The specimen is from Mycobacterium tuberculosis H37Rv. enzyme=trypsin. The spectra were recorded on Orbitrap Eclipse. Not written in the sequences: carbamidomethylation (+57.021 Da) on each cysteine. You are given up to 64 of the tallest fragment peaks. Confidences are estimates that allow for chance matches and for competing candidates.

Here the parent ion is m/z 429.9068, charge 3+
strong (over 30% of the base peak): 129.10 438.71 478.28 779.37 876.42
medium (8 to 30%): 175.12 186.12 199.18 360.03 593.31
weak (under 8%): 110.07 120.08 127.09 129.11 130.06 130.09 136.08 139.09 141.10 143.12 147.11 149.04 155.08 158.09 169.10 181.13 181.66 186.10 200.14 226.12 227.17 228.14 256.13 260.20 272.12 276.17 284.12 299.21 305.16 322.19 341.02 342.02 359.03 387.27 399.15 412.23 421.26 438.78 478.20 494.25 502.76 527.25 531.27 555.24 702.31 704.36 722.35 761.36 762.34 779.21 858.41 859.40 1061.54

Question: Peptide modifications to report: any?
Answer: No modifications to list.

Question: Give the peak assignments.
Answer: imm F at 120.08, int PG-28 at 127.09, imm R at 129.11, int PG at 155.08, y_1-17 at 158.09, y_1 at 175.12, int GK at 186.12, a_2 at 199.18, b_2 at 227.17, int DGV at 272.12, int PGE at 284.12, int LGK at 299.21, y_2-17 at 305.16, y_2 at 322.19, int PGED at 399.15, y_3 at 421.26, y_8^2 at 438.71, y_4 at 478.28, y_9-17^2 at 494.25, y_9^2 at 502.76, y_10^2 at 531.27, int PGEDGV at 555.24, y_5 at 593.31, y_6 at 722.35, y_7-18 at 761.36, y_7-17 at 762.34, y_7 at 779.37, y_8-18 at 858.41, y_8-17 at 859.40, y_8 at 876.42, y_10 at 1061.54

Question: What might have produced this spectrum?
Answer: LLGKPGEDGVFR
Confidence in the match: near certain

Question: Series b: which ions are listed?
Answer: b2.

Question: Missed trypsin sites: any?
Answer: There are none.

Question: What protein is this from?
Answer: Uncharacterized protein Rv1488 (Rv1488, P9WPR9), residues 310 to 321.